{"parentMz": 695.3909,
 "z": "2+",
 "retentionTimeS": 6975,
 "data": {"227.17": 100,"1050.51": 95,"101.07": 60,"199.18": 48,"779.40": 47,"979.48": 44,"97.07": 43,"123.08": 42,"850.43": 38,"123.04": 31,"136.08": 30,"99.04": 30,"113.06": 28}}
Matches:
* LLLAEAGLADTFR	very likely, 90%
Mods: none
Matched intensity: 58%
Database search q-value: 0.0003
Protein match: DNA-(apurinic or apyrimidinic site) endonuclease (CHLRE_03g175850v5, A0A2K3DXE2)
Protein positions: 448-460
Taxon: Chlamydomonas reinhardtii
Neutral mass: 1388.767 Da
Order taken from the database: G7-R13
Peak labels:
ion	m/z
y7+	779.40
y8+	850.43
y9+	979.48
y10+	1050.51
b2+	227.17
a2+	199.18

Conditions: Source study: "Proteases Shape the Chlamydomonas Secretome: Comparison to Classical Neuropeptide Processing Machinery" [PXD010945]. Material from Chlamydomonas reinhardtii was analysed. Conditions of this sample: material: soluble secretome of mating gametes; extract: SDS-PAGE gel slice, tryptic digest. The peptides come from proteins digested with trypsin. The mass spectrometer used for acquisition was Orbitrap Fusion.